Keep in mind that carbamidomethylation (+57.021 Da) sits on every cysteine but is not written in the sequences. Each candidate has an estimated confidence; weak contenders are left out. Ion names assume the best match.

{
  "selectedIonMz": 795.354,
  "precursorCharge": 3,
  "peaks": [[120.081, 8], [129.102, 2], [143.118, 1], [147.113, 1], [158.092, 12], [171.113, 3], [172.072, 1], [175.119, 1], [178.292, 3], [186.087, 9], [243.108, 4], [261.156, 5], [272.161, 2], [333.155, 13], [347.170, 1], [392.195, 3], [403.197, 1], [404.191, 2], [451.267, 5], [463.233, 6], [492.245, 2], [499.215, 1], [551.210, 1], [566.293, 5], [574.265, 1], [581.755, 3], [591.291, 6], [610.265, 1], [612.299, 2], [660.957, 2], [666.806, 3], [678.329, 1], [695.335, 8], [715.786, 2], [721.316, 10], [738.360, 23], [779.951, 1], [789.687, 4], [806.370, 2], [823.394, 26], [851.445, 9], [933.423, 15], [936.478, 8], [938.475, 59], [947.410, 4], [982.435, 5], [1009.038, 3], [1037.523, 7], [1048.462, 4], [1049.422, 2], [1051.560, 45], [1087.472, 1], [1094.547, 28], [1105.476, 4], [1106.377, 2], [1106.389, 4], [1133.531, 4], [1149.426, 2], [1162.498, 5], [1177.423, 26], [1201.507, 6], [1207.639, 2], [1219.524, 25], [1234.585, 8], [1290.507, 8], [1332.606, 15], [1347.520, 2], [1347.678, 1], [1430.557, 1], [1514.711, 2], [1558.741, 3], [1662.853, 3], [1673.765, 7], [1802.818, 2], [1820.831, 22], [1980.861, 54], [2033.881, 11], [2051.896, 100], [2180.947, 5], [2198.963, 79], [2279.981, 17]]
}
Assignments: [(175.12, "y1"), (451.27, "y3"), (566.29, "y4"), (695.34, "y5"), (823.39, "y6"), (936.48, "y7"), (1037.52, "y8"), (1094.55, "y9"), (1207.64, "y10"), (1558.74, "y13"), (1673.77, "y14"), (1820.83, "y15"), (1980.86, "y16"), (2051.90, "y17"), (2198.96, "y18"), (186.09, "b2"), (333.16, "b3"), (404.19, "b4"), (1106.39, "b9"), (1177.42, "b10"), (1290.51, "b11"), (1347.52, "b12"), (806.37, "y6-17"), (403.20, "y6-18^2+"), (1802.82, "y15-18"), (2033.88, "y17-18"), (2180.95, "y18-18"), (1430.56, "b13-18"), (158.09, "a2"), (1149.43, "a10"), (143.12, "int. IG-28"), (171.11, "int. IG"), (272.16, "int. IGT"), (120.08, "imm F")]
Leading candidate: NAFACFDEEAIGTIQEDYLR and a sodium ion in place of a proton (+21.982 Da), position not fixed by the fragments
Est. probability: 0.90
Measured neutral mass: 2383.040 Da

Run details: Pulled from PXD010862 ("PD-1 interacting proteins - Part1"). Sample species: Mus musculus. Short-term expanded CD4+ T cells were lysed in n-dodecyl-β-maltoside buffer. Affinity purification was on Strep-Tactin beads with D-biotin elution, then tryptic digestion. Analysis was on an Orbitrap Fusion Lumos using DDA HCD for the spectral library and SWATH-MS for quantification. Sample details: material: CD4+ effector T cells; extract: Strep-Tactin affinity purification of PD-1 complexes. The peptides come from proteins digested with trypsin. Mass spectrometer: Orbitrap Fusion Lumos. The software merged each recognised isotope cluster into one peak at charge 1.